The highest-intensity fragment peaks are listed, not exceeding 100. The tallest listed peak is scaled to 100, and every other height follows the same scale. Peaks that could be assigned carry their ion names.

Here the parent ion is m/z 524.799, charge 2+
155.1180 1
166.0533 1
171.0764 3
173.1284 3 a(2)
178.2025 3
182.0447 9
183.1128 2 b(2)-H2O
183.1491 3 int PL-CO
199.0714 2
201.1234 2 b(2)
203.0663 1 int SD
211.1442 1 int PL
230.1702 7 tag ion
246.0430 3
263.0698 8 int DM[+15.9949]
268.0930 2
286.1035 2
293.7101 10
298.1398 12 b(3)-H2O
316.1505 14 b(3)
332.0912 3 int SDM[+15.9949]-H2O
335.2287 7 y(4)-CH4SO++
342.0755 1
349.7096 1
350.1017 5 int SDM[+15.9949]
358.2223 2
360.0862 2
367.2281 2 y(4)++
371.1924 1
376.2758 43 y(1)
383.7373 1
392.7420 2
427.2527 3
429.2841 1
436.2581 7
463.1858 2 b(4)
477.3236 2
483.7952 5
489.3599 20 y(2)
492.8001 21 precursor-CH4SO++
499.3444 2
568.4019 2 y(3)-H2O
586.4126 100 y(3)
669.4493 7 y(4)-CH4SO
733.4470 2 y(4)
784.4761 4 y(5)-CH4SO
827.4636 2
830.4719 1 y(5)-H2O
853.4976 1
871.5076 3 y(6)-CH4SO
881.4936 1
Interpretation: LSDM[+15.9949]PLK[+229.1629] [99%]
Modifications: oxidation on M4 and a TMT 6/10/11-plex tag on K7; Formula: C43[13C]4H82N9[15N]O14S; Backbone bonds with an ion: 5 of 6; Source protein: UDP-glucose:glycoprotein glucosyltransferase 1 (Uggt1, Q6P5E4); Position in protein: 1028-1034; Neutral mass: 1047.583 Da; Order not fixed by the main ion series: L1-S2

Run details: Material from Mus musculus was analysed. Recorded for this sample: run type: fraction series; material: liver; genotype: Hlcs floxed; time: 24 h fasted; tmt mix: eGFP-injected control and iCre-injected Hlcs liver knockout; fraction: 21. The peptides result from digestion with trypsin. Spectra were recorded on Orbitrap Fusion Lumos using HCD fragmentation.